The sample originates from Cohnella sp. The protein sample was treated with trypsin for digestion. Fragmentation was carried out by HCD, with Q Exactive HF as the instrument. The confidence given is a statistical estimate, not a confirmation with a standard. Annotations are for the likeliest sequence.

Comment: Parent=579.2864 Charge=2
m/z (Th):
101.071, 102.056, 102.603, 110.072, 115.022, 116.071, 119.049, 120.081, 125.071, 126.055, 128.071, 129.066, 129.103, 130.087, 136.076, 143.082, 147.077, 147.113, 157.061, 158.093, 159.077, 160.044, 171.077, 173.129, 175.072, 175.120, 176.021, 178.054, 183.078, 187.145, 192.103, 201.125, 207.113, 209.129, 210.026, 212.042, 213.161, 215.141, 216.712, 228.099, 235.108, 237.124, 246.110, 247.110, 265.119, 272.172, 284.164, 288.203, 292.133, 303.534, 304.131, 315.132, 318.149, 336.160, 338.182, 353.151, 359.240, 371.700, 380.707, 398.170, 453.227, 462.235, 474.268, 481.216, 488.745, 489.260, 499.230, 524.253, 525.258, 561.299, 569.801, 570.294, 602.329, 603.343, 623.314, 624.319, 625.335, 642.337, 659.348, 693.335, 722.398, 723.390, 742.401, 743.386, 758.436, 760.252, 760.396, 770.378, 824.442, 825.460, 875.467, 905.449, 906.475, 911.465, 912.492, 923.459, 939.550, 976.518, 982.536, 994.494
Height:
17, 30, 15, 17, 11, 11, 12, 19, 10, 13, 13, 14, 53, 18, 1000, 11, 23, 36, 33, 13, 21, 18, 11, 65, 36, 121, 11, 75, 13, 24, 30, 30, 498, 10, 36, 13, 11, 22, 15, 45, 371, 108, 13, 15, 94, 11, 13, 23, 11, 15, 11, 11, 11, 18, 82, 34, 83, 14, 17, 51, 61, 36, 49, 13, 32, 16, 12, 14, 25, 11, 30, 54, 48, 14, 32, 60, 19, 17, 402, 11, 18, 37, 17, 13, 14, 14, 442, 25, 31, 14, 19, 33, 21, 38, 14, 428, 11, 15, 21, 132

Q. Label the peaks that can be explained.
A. 136.076 (immonium Y) | 207.113 (a2) | 760.396 (y7) | 923.459 (y8) | 659.348 (y6) | 235.108 (b2) | 994.494 (y9) | 175.120 (y1) | 237.124 (int(YT-CO)) | 265.119 (int(YT)) | 359.240 (y3) | 453.227 (y8-H2O++) | 398.170 (b3) | 474.268 (y4) | 602.329 (y5) | 462.235 (y8++) | 905.449 (y8-H2O) | 488.745 (y9-H2O++) | 288.203 (y2) | 159.077 (int(TG)) | 101.071 (immonium Q) | 247.110 (int(YT-H2O)) | 371.700 (y7-H2O++) | 158.093 (y1-NH3) | 315.132 (int(QDA))

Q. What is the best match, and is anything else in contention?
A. YAYTGQDAIR
Probability correct: 99%

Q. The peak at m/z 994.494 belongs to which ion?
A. The peak at m/z 994.494 is y9: the last 9 residues (AYTGQDAIR), charge 1+.